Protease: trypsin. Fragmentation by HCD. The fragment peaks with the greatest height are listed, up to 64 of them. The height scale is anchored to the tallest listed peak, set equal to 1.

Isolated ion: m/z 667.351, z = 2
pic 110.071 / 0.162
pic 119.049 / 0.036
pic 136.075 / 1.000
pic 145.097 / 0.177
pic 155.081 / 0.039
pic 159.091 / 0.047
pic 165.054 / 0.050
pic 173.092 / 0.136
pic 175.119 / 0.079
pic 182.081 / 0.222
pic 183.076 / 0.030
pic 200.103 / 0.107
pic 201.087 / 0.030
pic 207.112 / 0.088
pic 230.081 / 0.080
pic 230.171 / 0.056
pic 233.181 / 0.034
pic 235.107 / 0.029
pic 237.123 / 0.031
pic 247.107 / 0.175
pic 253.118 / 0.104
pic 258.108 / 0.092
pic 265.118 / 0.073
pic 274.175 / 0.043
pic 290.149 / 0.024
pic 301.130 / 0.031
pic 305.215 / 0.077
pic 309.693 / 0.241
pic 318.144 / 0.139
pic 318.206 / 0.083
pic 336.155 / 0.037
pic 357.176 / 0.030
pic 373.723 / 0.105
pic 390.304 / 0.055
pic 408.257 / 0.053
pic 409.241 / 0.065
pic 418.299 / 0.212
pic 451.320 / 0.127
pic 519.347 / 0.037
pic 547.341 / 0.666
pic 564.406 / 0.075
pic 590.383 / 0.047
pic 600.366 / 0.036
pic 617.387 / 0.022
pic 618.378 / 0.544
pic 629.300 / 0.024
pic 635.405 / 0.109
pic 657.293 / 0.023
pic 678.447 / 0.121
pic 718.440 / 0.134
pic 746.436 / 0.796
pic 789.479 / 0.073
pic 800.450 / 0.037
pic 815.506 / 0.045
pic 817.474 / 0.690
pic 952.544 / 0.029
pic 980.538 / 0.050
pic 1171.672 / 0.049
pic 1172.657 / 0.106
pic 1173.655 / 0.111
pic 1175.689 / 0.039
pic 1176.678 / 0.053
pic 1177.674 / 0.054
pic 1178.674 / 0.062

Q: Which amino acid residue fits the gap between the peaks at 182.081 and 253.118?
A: The difference is 71.037, which corresponds to alanine (A), residue mass 71.037.

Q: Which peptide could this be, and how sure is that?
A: [TMTpro]-LEAQAYTAY, 99%

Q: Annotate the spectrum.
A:
* 136.075 = imm. Y
* 145.097 = int(TA-CO)
* 155.081 = int(TA-H2O)
* 173.092 = int(TA)
* 182.081 = y1
* 183.076 = int(EA-H2O)
* 200.103 = int(AQ)
* 201.087 = int(EA)
* 235.107 = y2-H2O
* 237.123 = int(YT-CO)
* 247.107 = int(YT-H2O)
* 253.118 = y2
* 265.118 = int(YT)
* 305.215 = cleaved tag
* 336.155 = y3-H2O
* 390.304 = a1
* 418.299 = b1
* 519.347 = a2
* 547.341 = b2
* 590.383 = a3
* 600.366 = b3-H2O
* 618.378 = b3
* 718.440 = a4
* 746.436 = b4
* 789.479 = a5
* 800.450 = b5-NH3
* 817.474 = b5
* 952.544 = a6
* 980.538 = b6

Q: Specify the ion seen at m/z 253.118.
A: m/z 253.118, ion y2, the last 2 residues (AY), charge 1+.